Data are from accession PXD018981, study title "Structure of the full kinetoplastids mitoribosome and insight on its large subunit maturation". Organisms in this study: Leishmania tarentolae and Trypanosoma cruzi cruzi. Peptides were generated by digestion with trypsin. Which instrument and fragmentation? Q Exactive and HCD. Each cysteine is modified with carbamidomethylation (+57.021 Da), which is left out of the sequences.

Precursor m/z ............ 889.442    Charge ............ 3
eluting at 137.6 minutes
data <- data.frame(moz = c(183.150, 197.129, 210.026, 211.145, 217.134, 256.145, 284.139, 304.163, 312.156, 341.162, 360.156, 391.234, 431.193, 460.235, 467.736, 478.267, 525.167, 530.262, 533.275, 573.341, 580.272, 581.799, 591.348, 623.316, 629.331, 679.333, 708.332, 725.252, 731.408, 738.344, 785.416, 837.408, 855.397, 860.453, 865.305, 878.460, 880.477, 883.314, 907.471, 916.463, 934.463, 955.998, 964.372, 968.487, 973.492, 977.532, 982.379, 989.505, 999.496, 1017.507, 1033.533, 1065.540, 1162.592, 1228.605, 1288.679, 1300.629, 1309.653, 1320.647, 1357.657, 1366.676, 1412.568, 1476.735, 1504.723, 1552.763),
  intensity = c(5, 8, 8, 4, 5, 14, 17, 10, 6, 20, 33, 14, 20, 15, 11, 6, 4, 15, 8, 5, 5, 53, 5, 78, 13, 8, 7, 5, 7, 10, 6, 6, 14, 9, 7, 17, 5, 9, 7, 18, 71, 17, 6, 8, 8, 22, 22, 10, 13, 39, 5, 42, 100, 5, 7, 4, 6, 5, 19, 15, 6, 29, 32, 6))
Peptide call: IVERSEAMTPWGFPPLFQFEER
Assignment confidence: near certain, 99%
Competing matches: -
Elemental formula: C124H180N30O34S; Calculated monoisotopic mass: 2665.2999 Da; Share of listed intensity explained: 50%; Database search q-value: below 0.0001; Observed mass: 2665.304 Da; Order not shown by the fragments: I1-A7, F19-E20, E21-R22
Annotation: {"183.150": "int(PL-CO)", "211.145": "int(PL)", "256.145": "int(PW-CO)", "284.139": "int(PW)", "304.163": "y(2)", "341.162": "int(PWG)", "533.275": "y(8)^2+", "580.272": "y(4)", "581.799": "y(9)^2+", "679.333": "b(12)^2+", "708.332": "y(5)", "785.416": "b(7)", "855.397": "y(6)", "916.463": "b(8)", "968.487": "y(7)", "989.505": "a(9)", "999.496": "b(9)-H2O", "1017.507": "b(9)", "1065.540": "y(8)", "1162.592": "y(9)", "1300.629": "b(11)", "1309.653": "y(10)", "1357.657": "b(12)", "1366.676": "y(11)", "1476.735": "a(13)", "1504.723": "b(13)", "1552.763": "y(12)"}